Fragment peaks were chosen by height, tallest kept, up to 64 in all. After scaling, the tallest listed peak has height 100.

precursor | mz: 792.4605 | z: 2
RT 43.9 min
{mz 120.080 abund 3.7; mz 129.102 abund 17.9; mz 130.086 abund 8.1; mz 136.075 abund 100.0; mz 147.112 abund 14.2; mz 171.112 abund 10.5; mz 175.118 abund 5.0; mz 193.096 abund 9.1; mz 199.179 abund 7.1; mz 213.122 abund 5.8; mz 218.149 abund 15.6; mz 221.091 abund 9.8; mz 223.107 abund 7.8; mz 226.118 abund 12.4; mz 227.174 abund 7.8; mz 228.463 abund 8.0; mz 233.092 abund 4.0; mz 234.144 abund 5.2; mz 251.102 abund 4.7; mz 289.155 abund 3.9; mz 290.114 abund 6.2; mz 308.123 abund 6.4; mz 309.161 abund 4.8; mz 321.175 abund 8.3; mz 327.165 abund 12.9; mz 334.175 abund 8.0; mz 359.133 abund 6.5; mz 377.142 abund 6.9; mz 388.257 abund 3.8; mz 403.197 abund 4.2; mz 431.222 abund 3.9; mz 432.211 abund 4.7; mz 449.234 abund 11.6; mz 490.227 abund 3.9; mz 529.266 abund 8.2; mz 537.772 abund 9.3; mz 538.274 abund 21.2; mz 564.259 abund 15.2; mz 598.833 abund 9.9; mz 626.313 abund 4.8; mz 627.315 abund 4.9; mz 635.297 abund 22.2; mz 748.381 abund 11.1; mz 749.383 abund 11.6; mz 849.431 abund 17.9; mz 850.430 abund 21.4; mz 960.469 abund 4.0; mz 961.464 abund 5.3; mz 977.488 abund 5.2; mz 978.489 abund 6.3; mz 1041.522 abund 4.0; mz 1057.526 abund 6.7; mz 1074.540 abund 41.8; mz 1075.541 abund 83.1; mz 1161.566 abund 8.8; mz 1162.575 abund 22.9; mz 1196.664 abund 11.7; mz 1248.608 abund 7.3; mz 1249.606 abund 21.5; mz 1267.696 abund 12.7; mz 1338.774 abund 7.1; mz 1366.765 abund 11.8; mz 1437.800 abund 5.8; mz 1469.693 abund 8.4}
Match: ILVQERLTQDAVAK
Confidence in the match: 90%
PTMs: none | Elemental formula: C69H122N20O22 | Calculated monoisotopic mass: 1582.9043 Da | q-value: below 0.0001 | Taxon: Homo sapiens | Neutral mass: 1582.906 Da | Residues whose order the peaks leave open: V3-D10
Annotated peaks: 129.102 (y1-H2O) | 130.086 (y1-NH3) | 147.112 (y1) | 199.179 (a2) | 218.149 (y2) | 227.174 (b2) | 388.257 (y4) | 598.833 (b10++) | 1196.664 (b10) | 1267.696 (b11) | 1338.774 (a12) | 1366.765 (b12) | 1437.800 (b13)
Another precursor seems to contribute: IGYSSPQTLADQSSK (2+, m/z 791.39): 171.112 (b2) | 234.144 (y2) | 321.175 (y3) | 334.175 (b3) | 449.234 (y4) | 564.259 (y5) | 635.297 (y6) | 748.381 (y7) | 849.431 (y8) | 977.488 (y9) | 1074.540 (y10) | 1161.566 (y11) | 1248.608 (y12)

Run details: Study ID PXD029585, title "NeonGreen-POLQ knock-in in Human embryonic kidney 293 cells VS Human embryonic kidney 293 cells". Sample from Homo sapiens. Sample details: strain: HEK-293T; material: nuclear extract; extract: mNeonGreen-Trap immunoprecipitation. Protease used: trypsin. Fragmentation was carried out by HCD, with Orbitrap Exploris 480 as the instrument.